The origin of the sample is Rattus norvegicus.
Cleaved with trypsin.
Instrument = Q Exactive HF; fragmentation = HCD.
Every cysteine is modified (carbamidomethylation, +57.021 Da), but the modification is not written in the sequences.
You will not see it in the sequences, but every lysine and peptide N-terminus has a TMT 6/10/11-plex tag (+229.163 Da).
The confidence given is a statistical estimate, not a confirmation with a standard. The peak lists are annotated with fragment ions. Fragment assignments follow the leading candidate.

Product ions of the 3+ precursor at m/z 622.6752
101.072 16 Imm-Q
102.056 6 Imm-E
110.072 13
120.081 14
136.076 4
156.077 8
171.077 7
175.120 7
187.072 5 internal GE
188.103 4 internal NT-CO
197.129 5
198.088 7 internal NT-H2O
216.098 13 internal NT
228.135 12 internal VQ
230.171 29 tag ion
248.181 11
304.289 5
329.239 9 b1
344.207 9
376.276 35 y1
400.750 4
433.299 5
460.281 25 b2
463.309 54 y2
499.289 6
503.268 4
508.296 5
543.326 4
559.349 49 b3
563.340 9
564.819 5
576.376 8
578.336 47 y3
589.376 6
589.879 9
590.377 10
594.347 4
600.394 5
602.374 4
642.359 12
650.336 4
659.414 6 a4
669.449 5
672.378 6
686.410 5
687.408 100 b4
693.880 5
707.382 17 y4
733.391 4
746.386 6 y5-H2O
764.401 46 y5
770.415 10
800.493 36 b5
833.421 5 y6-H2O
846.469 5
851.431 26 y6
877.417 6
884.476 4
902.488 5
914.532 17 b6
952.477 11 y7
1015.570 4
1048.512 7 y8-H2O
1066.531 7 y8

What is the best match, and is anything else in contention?
VMVQINTSGEDSK, probability 0.99

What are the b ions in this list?
b1, b2, b3, b4, b5 and b6.

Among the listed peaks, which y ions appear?
y1, y2, y3, y4, y5, y6, y7 and y8.